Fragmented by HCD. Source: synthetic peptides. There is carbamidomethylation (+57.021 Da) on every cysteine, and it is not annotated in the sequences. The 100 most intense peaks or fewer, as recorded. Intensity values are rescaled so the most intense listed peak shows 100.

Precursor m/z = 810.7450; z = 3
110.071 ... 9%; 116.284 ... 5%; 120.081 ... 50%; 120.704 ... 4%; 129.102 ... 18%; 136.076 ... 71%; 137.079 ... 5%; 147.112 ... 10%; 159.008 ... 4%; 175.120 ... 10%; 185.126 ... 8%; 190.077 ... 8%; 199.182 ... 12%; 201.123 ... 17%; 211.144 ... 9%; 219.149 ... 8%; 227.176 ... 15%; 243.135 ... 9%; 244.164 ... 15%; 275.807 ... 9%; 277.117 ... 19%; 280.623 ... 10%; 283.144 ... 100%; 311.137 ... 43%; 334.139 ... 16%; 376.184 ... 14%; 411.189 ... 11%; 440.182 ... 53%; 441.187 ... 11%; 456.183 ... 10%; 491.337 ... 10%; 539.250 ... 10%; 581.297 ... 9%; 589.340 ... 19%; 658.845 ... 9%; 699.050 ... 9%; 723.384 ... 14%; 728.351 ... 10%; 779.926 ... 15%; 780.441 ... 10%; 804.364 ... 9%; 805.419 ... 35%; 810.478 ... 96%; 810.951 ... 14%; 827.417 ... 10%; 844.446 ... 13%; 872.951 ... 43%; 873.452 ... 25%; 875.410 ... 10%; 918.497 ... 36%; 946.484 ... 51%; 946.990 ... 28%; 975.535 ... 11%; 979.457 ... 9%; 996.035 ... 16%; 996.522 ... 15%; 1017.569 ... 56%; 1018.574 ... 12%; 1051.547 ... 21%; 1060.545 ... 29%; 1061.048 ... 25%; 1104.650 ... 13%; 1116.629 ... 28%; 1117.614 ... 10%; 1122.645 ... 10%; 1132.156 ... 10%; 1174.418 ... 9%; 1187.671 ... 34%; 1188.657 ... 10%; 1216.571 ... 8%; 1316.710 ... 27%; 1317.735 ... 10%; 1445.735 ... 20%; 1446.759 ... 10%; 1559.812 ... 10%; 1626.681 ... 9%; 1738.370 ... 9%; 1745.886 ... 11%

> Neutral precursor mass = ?
The expression (m/z − 1.00728) × 3 evaluates to 2429.213 Da.

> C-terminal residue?
Residue: lysine (K).

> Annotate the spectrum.
147.112 y1 | 589.340 y5 | 805.419 y7 | 918.497 y8 | 1017.569 y9 | 1116.629 y10 | 1187.671 y11 | 1316.710 y12 | 1445.735 y13 | 723.384 y13(2+) | 779.926 y14(2+) | 844.446 y15(2+) | 872.951 y16(2+) | 946.484 y17(2+) | 996.035 y18(2+) | 1060.545 y19(2+) | 311.137 b2 | 440.182 b3 | 539.250 b4 | 129.102 y1-H2O | 1051.547 y19-H2O(2+) | 283.144 a2 | 243.135 int EI | 277.117 int FE | 334.139 int FGE | 376.184 int FEV | 120.081 imm(F) | 136.076 imm(Y) | 137.079 imm(Y) iso1 | 441.187 b3 iso1 | 873.452 y16(2+) iso1 | 946.990 y17(2+) iso1 | 1018.574 y9 iso1 | 1061.048 y19(2+) iso1

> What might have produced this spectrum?
YFEVFGEIEEAVVITDRQTGK, almost certain, 99%

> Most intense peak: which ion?
Ion: a2. m/z: 283.144. Corresponds to the first 2 residues (YF), charge 1+, minus CO.